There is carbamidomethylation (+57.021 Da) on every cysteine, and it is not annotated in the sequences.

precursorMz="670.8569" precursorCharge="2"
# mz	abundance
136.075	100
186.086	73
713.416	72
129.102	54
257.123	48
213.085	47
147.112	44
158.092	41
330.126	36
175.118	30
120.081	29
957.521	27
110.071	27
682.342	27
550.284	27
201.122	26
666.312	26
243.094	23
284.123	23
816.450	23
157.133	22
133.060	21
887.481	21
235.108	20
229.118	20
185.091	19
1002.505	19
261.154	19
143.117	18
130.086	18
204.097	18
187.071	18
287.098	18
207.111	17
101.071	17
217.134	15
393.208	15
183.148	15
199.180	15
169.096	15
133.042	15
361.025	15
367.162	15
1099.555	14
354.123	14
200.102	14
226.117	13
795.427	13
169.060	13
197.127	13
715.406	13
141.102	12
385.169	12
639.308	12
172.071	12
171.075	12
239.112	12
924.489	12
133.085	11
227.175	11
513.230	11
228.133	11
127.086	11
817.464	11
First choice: AGIPDATGAINVNK (prob. 90%)
Formula: C57H97N17O20
Theoretical neutral mass: 1339.7096 Da
Precursor mass error: -7.7 ppm
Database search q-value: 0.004
Fragment assignments: [(147.112, "y_1"), (261.154, "y_2"), (715.406, "y_7"), (816.450, "y_8"), (887.481, "y_9"), (1002.505, "y_10"), (1099.555, "y_11"), (550.284, "y_11(2+)"), (129.102, "y_1-H2O"), (130.086, "y_1-NH3"), (101.071, "a_2")]

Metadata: The protease used was trypsin. Fragment spectra were generated by HCD and measured on Q Exactive.